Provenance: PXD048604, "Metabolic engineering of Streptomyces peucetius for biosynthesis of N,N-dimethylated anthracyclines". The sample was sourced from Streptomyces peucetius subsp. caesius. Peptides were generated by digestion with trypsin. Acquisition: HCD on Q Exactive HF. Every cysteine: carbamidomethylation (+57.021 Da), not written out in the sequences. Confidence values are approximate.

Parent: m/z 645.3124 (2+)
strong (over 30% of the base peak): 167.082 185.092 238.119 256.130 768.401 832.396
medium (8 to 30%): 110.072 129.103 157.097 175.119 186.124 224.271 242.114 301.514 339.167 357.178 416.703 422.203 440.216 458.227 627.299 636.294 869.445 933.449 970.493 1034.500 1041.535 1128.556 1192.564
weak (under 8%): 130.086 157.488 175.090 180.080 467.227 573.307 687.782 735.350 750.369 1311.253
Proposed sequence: PSATTPTM[Oxidation]SAGPR - 99%
Modified residues: oxidation on M8; Share of listed intensity explained: 74%
Fragment matches: 175.119 [y1], 735.350 [y7], 832.396 [y8], 416.703 [y8++], 933.449 [y9], 467.227 [y9++], 1034.500 [y10], 1192.564 [y12], 185.092 [b2], 256.130 [b3], 357.178 [b4], 458.227 [b5], 768.401 [y8-CH4SO], 869.445 [y9-CH4SO], 970.493 [y10-CH4SO], 1041.535 [y11-CH4SO], 167.082 [b2-H2O], 238.119 [b3-H2O], 339.167 [b4-H2O], 440.216 [b5-H2O], 157.097 [a2]